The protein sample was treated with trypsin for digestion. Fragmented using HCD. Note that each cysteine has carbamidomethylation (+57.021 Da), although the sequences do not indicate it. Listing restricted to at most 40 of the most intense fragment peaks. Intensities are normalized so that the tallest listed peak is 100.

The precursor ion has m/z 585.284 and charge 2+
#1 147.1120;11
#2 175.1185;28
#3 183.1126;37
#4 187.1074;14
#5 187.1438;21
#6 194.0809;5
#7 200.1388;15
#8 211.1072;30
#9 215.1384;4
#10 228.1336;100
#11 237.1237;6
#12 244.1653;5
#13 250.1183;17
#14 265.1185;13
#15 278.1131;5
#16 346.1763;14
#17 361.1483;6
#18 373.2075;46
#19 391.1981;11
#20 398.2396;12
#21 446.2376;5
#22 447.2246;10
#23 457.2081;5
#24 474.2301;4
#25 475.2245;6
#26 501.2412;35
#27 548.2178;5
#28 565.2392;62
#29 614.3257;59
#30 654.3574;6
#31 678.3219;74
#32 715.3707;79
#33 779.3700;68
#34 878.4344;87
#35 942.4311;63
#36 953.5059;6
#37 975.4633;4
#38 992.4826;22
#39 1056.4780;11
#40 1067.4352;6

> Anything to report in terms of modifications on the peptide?
Yes: oxidation on M7.

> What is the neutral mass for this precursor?
Multiplying (m/z − 1.00728) by 2 gives a neutral mass of 1168.553 Da.

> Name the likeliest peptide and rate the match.
LNYTINM[Oxidation]ER, probability 99%

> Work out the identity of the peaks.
{"y1": 175.1185, "internal-TI-CO": 187.1438, "a2": 200.1388, "b2-NH3": 211.1072, "internal-TI": 215.1384, "b2": 228.1336, "internal-YT-CO": 237.1237, "internal-NY-CO": 250.1183, "internal-YT": 265.1185, "internal-NY": 278.1131, "b3": 391.1981, "b4-H2O": 474.2301, "y4-CH4SO": 501.2412, "y4-NH3": 548.2178, "y4": 565.2392, "y5-CH4SO": 614.3257, "y5": 678.3219, "y6-CH4SO": 715.3707, "y6": 779.3700, "y7-CH4SO": 878.4344, "y7": 942.4311, "y8-CH4SO": 992.4826, "y8": 1056.4780}

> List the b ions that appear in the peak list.
b2 and b3.

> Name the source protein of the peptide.
Uncharacterized protein (Bd0674, Q6MQ13, Bdellovibrio bacteriovorus), residues 165 to 173.

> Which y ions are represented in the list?
y1, y4, y5, y6, y7 and y8.

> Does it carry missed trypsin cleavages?
Zero missed sites.